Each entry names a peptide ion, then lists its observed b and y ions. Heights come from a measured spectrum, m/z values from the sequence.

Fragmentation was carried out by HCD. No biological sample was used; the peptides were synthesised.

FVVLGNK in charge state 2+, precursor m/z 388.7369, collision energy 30
{147.113, 0.17} <y1>
{247.144, 0.37} <b2>
{261.156, 0.14} <y2>
{318.177, 0.42} <y3>
{346.213, 0.06} <b3>
{431.261, 0.39} <y4>
{530.330, 1.00} <y5>
{629.398, 0.17} <y6>

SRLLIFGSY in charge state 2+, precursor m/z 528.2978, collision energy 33
{182.081, 1.00} <y1>
{244.140, 0.06} <b2>
{269.113, 0.44} <y2>
{326.135, 0.08} <y3>
{357.224, 0.04} <b3>
{365.734, 0.01} <b6++>
{470.309, 0.30} <b4>
{473.203, 0.06} <y4>
{583.393, 0.80} <b5>
{730.461, 0.55} <b6>
{787.482, 0.65} <b7>
{874.515, 0.48} <b8>

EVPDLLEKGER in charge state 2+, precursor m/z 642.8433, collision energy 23
{175.119, 0.03} <y1>
{229.118, 0.06} <b2>
{422.748, 0.03} <y7++>
{489.278, 0.02} <y4>
{528.788, 1.00} <y9++>
{578.322, 0.03} <y10++>
{618.321, 0.04} <y5>
{731.405, 0.04} <y6>
{959.516, 0.02} <y8>
{1056.568, 0.18} <y9>

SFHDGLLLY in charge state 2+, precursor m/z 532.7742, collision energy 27
{182.081, 0.62} <y1>
{235.108, 0.01} <b2>
{295.165, 0.24} <y2>
{329.153, 0.01} <b6++>
{372.167, 0.01} <b3>
{385.695, 0.04} <b7++>
{408.249, 0.01} <y3>
{442.237, 0.02} <b8++>
{487.194, 0.02} <b4>
{544.215, 0.03} <b5>
{657.299, 0.31} <b6>
{770.383, 1.00} <b7>
{830.441, 0.01} <y7>
{883.467, 0.43} <b8>

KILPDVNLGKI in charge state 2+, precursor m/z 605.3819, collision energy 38
{132.102, 0.07} <y1>
{242.186, 0.26} <b2>
{260.197, 0.34} <y2>
{317.218, 0.40} <y3>
{355.270, 0.50} <b3>
{428.250, 0.20} <y8++>
{430.302, 0.29} <y4>
{484.792, 0.03} <y9++>
{544.345, 0.32} <y5>
{567.350, 0.12} <b5>
{643.414, 0.31} <y6>
{666.419, 0.11} <b6>
{758.441, 0.13} <y7>
{780.461, 0.14} <b7>
{855.493, 1.00} <y8>
{893.545, 0.04} <b8>
{950.567, 0.09} <b9>
{968.578, 0.42} <y9>
{1081.662, 0.04} <y10>

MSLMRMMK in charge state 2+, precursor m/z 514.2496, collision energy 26
{147.113, 0.36} <y1>
{219.080, 0.33} <b2>
{278.153, 0.09} <y2>
{332.164, 0.08} <b3>
{375.677, 0.06} <b6++>
{405.213, 0.31} <y6++>
{409.194, 0.05} <y3>
{448.729, 0.49} <y7++>
{565.295, 0.15} <y4>
{619.305, 0.12} <b5>
{696.335, 0.44} <y5>
{750.346, 0.19} <b6>
{809.419, 0.61} <y6>
{881.386, 0.44} <b7>
{896.451, 1.00} <y7>

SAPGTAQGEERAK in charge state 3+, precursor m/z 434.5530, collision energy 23
{147.113, 0.01} <y1>
{159.076, 0.13} <b2>
{187.629, 0.01} <y3++>
{218.150, 0.01} <y2>
{252.150, 0.01} <y4++>
{256.129, 0.01} <b3>
{345.182, 0.01} <y6++>
{374.251, 0.01} <y3>
{409.212, 0.01} <y7++>
{444.730, 0.01} <y8++>
{495.254, 0.03} <y9++>
{503.294, 0.01} <y4>
{523.765, 0.11} <y10++>
{572.291, 1.00} <y11++>
{607.810, 0.01} <y12++>
{632.336, 0.01} <y5>
{689.358, 0.02} <y6>
{817.416, 0.01} <y7>
{888.453, 0.01} <y8>
{989.501, 0.01} <y9>
{1046.522, 0.01} <y10>

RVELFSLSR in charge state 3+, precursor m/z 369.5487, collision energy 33
{175.119, 0.53} <y1>
{256.177, 0.13} <b2>
{262.151, 0.32} <y2>
{375.235, 0.25} <y3>
{385.219, 1.00} <b3>
{462.267, 0.83} <y4>
{498.303, 0.59} <b4>
{609.336, 0.13} <y5>
{645.372, 0.08} <b5>

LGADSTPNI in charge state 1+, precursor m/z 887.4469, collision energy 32
{132.102, 0.01} <y1>
{171.113, 0.05} <b2>
{242.150, 0.04} <b3>
{246.145, 0.15} <y2>
{343.198, 1.00} <y3>
{357.177, 0.21} <b4>
{444.245, 0.10} <y4>
{545.257, 0.06} <b6>
{756.352, 0.01} <b8>
{774.363, 0.01} <y8>

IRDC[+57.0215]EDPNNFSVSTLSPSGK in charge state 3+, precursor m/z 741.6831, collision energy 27
{147.113, 0.02} <y1>
{204.134, 0.04} <y2>
{270.192, 0.03} <b2>
{291.166, 0.02} <y3>
{345.195, 0.01} <y7++>
{385.219, 0.01} <b3>
{388.219, 0.46} <y4>
{395.163, 0.03} <b6++>
{443.690, 0.01} <b7++>
{475.251, 0.37} <y5>
{500.711, 0.06} <b8++>
{545.250, 0.02} <b4>
{555.295, 0.02} <y11++>
{557.733, 0.38} <b9++>
{588.335, 0.20} <y6>
{631.267, 0.53} <b10++>
{669.338, 0.01} <y13++>
{674.293, 0.08} <b5>
{674.783, 0.15} <b11++>
{689.383, 0.29} <y7>
{717.865, 0.08} <y14++>
{724.317, 0.09} <b12++>
{767.833, 0.03} <b13++>
{776.415, 1.00} <y8>
{789.320, 0.64} <b6>
{875.483, 0.37} <y9>
{886.372, 0.03} <b7>
{918.415, 0.02} <b16++>
{962.515, 0.73} <y10>
{1000.415, 0.17} <b8>
{1055.479, 0.01} <y19++>
{1109.584, 0.14} <y11>
{1114.458, 0.22} <b9>
{1223.627, 0.04} <y12>
{1261.527, 0.06} <b10>
{1348.559, 0.04} <b11>
{1447.627, 0.01} <b12>

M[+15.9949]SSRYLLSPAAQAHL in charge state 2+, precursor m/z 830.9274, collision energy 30
{269.161, 1.00} <y2>
{340.198, 0.35} <y3>
{468.257, 0.09} <y4>
{477.739, 0.02} <b8++>
{478.208, 0.02} <b4>
{526.266, 0.05} <b9++>
{539.294, 0.11} <y5>
{561.784, 0.12} <b10++>
{597.303, 0.10} <b11++>
{610.331, 0.03} <y6>
{641.271, 0.02} <b5>
{661.332, 0.08} <b12++>
{696.851, 0.15} <b13++>
{707.383, 0.27} <y7>
{754.355, 0.05} <b6>
{765.380, 0.38} <b14++>
{794.416, 0.17} <y8>
{867.439, 0.22} <b7>
{907.500, 0.05} <y9>
{954.471, 0.33} <b8>
{1020.584, 0.05} <y10>
{1122.561, 0.11} <b10>
{1193.598, 0.18} <b11>
{1321.657, 0.16} <b12>
{1392.694, 0.51} <b13>

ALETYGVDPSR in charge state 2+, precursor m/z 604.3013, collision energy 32
{175.119, 0.05} <y1>
{185.128, 0.46} <b2>
{262.151, 0.01} <y2>
{314.171, 0.10} <b3>
{359.204, 1.00} <y3>
{415.219, 0.07} <b4>
{447.719, 0.01} <y8++>
{474.231, 0.21} <y4>
{573.299, 0.09} <y5>
{578.282, 0.01} <b5>
{630.321, 0.71} <y6>
{635.304, 0.01} <b6>
{734.372, 0.01} <b7>
{793.384, 0.41} <y7>
{894.432, 0.44} <y8>
{1023.474, 0.28} <y9>
{1136.558, 0.01} <y10>